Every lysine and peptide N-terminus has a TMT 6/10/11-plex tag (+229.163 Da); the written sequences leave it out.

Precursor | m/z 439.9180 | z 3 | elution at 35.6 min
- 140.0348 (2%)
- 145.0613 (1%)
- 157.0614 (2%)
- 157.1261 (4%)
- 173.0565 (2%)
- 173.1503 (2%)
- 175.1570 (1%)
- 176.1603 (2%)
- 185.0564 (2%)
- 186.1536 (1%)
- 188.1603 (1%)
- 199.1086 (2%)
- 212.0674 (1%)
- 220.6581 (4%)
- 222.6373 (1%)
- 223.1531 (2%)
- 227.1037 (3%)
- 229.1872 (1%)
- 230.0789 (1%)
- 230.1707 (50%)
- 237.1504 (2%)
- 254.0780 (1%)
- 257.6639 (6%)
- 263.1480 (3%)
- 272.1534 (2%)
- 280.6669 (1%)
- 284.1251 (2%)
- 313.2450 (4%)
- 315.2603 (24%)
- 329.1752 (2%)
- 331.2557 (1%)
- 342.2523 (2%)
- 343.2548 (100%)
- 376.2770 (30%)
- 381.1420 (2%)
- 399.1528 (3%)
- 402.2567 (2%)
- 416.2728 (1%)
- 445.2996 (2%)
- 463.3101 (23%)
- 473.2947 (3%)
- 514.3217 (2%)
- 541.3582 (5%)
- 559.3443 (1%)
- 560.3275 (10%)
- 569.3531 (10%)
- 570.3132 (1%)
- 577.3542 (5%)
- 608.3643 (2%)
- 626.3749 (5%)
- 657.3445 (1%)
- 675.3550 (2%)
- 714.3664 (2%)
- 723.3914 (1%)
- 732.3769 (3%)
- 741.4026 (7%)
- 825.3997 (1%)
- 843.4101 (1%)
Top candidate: LPEGDNSK - 99%
Modifications: only the fixed ones; Monoisotopic mass: 1316.7342 Da; Error: -1.5 ppm; Cleavages seen: 6 of 7; Organism: Drosophila melanogaster; Order not shown by the fragments: P2-E3
Interpreted peaks: 145.0613 -> internal GD-28, 173.0565 -> internal GD, 199.1086 -> internal PE-28, 223.1531 -> y2-18(2+), 227.1037 -> internal PE, 230.0789 -> internal DN, 230.1707 -> whole tag, 280.6669 -> y3-17(2+), 284.1251 -> internal PEG, 315.2603 -> a1, 343.2548 -> b1, 376.2770 -> y1, 399.1528 -> internal PEGD, 445.2996 -> y2-18, 463.3101 -> y2, 541.3582 -> a3, 559.3443 -> y3-18, 560.3275 -> y3-17, 569.3531 -> b3, 577.3542 -> y3, 608.3643 -> b4-18, 626.3749 -> b4, 675.3550 -> y4-17, 723.3914 -> b5-18, 732.3769 -> y5-17, 741.4026 -> b5

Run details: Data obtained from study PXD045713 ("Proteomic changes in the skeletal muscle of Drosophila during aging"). Organism(s): Drosophila melanogaster. Recorded for this sample: run type: fraction series; strain: w1118; material: thorax (skeletal muscle), male; mixed conditions: age 1 week and 8 weeks; fraction: 12. The proteins underwent trypsin digestion. MS/MS on Orbitrap Fusion, fragmentation by HCD.